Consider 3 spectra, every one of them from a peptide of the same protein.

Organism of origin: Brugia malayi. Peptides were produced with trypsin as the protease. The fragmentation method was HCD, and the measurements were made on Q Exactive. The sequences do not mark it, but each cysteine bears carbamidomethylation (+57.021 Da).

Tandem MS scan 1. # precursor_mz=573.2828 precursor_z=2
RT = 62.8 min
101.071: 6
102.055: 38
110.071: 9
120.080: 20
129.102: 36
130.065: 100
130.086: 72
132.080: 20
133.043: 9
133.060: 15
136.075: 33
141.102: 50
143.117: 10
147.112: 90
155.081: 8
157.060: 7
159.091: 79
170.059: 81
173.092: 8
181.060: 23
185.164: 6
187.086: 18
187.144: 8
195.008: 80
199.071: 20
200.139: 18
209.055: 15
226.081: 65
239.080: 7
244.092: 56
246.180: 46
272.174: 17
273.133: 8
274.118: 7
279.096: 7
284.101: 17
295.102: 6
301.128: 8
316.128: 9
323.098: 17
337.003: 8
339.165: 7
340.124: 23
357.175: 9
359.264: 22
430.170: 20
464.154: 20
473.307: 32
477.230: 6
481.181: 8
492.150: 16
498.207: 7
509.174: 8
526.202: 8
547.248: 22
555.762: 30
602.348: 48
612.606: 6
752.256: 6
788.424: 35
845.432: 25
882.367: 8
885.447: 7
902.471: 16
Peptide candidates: {"ENNWENLVK": 0.99}
Marked peaks: 102.06 [a1]; 129.10 [y1-H2O]; 130.09 [y1-NH3]; 147.11 [y1]; 159.09 [imm(W)]; 226.08 [b2-H2O]; 244.09 [b2]; 246.18 [y2]; 273.13 [NW-CO internal]; 301.13 [NW internal]; 316.13 [WE internal]; 339.17 [ENL-H2O internal]; 340.12 [b3-H2O]; 357.18 [ENL internal]; 359.26 [y3]; 430.17 [NWE internal]; 473.31 [y4]; 526.20 [b4-H2O]; 602.35 [y5]; 788.42 [y6]; 882.37 [b7-H2O]; 885.45 [y7-NH3]; 902.47 [y7]

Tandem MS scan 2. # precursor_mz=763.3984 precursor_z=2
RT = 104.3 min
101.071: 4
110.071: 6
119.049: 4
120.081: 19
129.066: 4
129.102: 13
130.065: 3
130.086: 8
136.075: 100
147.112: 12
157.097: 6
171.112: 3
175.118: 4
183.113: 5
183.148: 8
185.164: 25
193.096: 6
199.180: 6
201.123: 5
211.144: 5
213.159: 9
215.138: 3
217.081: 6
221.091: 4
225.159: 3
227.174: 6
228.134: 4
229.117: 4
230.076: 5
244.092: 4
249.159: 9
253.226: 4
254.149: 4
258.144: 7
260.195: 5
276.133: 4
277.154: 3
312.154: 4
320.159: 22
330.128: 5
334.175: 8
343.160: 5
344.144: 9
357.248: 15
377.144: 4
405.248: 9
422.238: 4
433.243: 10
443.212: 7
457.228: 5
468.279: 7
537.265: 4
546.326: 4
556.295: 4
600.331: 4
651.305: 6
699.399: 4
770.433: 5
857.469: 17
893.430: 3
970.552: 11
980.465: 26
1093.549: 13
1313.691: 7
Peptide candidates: {"VGYLISEINDFQK": 0.99}
Marked peaks: 101.07 [imm(Q)]; 120.08 [imm(F)]; 129.10 [a2]; 130.09 [y1-NH3]; 136.08 [imm(Y)]; 147.11 [y1]; 157.10 [b2]; 183.11 [IS-H2O internal]; 193.10 [GY-CO internal]; 199.18 [LI-CO internal]; 201.12 [IS internal]; 217.08 [SE internal]; 221.09 [GY internal]; 227.17 [LI internal]; 228.13 [IN internal]; 230.08 [ND internal]; 249.16 [YL-CO internal]; 258.14 [y2-NH3]; 276.13 [FQ internal]; 277.15 [YL internal]; 320.16 [b3]; 334.18 [GYL internal]; 343.16 [IND internal]; 377.14 [NDF internal]; 405.25 [a4]; 422.24 [y3]; 433.24 [b4]; 537.27 [y4]; 546.33 [b5]; 651.31 [y5]; 857.47 [b8-H2O]; 893.43 [y7]; 980.47 [y8]; 1093.55 [y9]
Likely also present: LVDDLLSAVDQPLK, charge 2, m/z 763.43; its peaks: 213.16 [b2]; 260.20 [y2]; 357.25 [y3]; 443.21 [b4]; 556.30 [b5]; 600.33 [y5]; 699.40 [y6]; 770.43 [y7]; 970.55 [y9]; 1313.69 [y12]

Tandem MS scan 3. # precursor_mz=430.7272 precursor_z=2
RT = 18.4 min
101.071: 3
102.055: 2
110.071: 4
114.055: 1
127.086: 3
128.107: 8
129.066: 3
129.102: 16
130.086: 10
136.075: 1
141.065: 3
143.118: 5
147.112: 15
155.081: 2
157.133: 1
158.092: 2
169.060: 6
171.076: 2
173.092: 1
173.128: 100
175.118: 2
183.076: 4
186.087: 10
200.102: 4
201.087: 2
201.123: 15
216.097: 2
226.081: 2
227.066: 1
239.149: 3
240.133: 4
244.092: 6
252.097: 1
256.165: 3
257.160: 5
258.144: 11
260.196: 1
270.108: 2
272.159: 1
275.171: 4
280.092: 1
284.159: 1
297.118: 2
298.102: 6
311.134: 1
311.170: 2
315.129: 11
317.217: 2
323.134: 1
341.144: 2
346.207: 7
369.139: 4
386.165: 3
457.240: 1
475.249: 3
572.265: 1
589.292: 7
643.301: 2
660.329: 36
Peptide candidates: {"SLANEAQK": 0.99}
Marked peaks: 101.07 [imm(Q)]; 102.06 [imm(E)]; 129.10 [y1-H2O]; 130.09 [y1-NH3]; 147.11 [y1]; 158.09 [AN-CO internal]; 173.09 [EA-CO internal]; 173.13 [a2]; 183.08 [EA-H2O internal]; 186.09 [AN internal]; 200.10 [AQ internal]; 201.09 [EA internal]; 201.12 [b2]; 216.10 [NE-CO internal]; 226.08 [NE-H2O internal]; 244.09 [NE internal]; 257.16 [y2-H2O]; 258.14 [y2-NH3]; 272.16 [b3]; 275.17 [y2]; 297.12 [ANE-H2O internal]; 315.13 [ANE internal]; 346.21 [y3]; 386.17 [ANEA internal]; 457.24 [y4-H2O]; 475.25 [y4]; 572.27 [y5-NH3]; 589.29 [y5]; 643.30 [y6-NH3]; 660.33 [y6]

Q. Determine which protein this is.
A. Bm7382, isoform b (Bm7382, A0A1I9G0R5).

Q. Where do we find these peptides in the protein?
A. SLANEAQK (68-75), VGYLISEINDFQK (81-93), ENNWENLVK (106-114).

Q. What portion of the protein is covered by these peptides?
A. 30 of 158 residues; coverage 19%.